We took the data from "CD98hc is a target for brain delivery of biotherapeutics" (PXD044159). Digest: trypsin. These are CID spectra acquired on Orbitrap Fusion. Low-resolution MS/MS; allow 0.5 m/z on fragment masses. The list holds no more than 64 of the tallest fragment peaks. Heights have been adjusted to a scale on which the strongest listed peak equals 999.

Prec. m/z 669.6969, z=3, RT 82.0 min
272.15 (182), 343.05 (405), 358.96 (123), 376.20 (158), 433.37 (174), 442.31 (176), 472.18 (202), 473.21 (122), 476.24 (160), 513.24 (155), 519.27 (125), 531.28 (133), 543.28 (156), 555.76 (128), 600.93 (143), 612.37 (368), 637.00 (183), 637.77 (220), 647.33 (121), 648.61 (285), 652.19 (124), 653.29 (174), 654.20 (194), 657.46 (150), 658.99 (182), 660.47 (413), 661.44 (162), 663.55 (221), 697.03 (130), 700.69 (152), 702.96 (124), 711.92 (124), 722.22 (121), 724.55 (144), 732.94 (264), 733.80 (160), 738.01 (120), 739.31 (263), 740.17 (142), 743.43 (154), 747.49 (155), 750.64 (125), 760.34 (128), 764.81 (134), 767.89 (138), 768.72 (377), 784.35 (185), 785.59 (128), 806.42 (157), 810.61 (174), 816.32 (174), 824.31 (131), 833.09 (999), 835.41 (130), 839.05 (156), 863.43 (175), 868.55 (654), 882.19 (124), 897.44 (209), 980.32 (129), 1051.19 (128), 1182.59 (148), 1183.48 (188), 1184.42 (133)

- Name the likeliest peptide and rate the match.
  YK(tmt)PYEEALLQAEAPR
Confidence: near certain
Could also be: none close

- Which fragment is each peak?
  {"272.15": "y(2)", "343.05": "y(3)", "472.18": "y(4)", "543.28": "y(5)", "555.76": "b(7)²⁺", "612.37": "b(8)²⁺", "653.29": "y(6)-H2O", "732.94": "b(10)²⁺", "768.72": "b(11)²⁺", "784.35": "y(7)", "833.09": "b(12)²⁺", "868.55": "b(13)²⁺", "897.44": "y(8)"}

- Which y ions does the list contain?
  y2, y3, y4, y5, y7 and y8.

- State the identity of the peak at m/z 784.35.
  The peak at m/z 784.35 is the ion y(7), which here means the last 7 residues (LQAEAPR), charge 1+.

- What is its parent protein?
  Spliceosome associated factor 3, U4/U6 recycling protein (SART3, Q15020), residues 295 to 309.

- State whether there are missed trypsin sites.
  It has none.